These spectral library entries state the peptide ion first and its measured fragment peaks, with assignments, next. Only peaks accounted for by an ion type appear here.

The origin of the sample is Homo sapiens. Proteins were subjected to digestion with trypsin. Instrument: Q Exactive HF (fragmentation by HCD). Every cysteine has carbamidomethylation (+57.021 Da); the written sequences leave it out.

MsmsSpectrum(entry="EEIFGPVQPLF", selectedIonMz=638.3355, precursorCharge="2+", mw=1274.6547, MZ=np.array([101.071, 102.055, 120.081, 166.086, 231.097, 241.081, 254.149, 259.092, 261.160, 279.169, 302.148, 325.186, 354.165, 372.175, 376.223, 382.207, 401.219, 558.251, 576.264, 772.391, 900.445]), abundance=np.array([220, 197, 999, 311, 137, 156, 155, 477, 127, 279, 96, 346, 176, 199, 670, 272, 120, 85, 145, 114, 109]), ion=["Q immonium", "a1", "F immonium", "y1", "a2", "b2-H2O", "int GPV", "b2", "y2-H2O", "y2", "int FGP", "int PVQ", "b3-H2O", "b3", "y3", "int GPVQ", "int FGPV", "b5-H2O", "b5", "b7", "b8"])
Posterior probability: 99%

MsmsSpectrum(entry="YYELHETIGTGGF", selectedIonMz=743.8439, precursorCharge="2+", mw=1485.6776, MZ=np.array([102.055, 110.071, 120.081, 136.076, 166.086, 198.087, 216.098, 223.108, 273.119, 280.130, 299.138, 327.133, 350.144, 368.155, 381.176, 420.187, 533.268, 551.282, 569.267, 678.323, 706.320, 835.363, 918.404, 936.408, 1106.514]), abundance=np.array([103, 201, 999, 879, 876, 73, 105, 465, 122, 193, 271, 99, 57, 99, 63, 110, 57, 129, 120, 90, 97, 110, 104, 128, 67]), ion=["E immonium", "H immonium", "F immonium", "Y immonium", "y1", "int GTG-H2O", "int GTG", "y2", "int GTGG", "y3", "a2", "b2", "int HET-H2O", "int HET", "y4", "y5-H2O", "y6-H2O", "y6", "b4", "a5", "b5", "b6", "b7-H2O", "b7", "b9"])
Posterior probability: 99%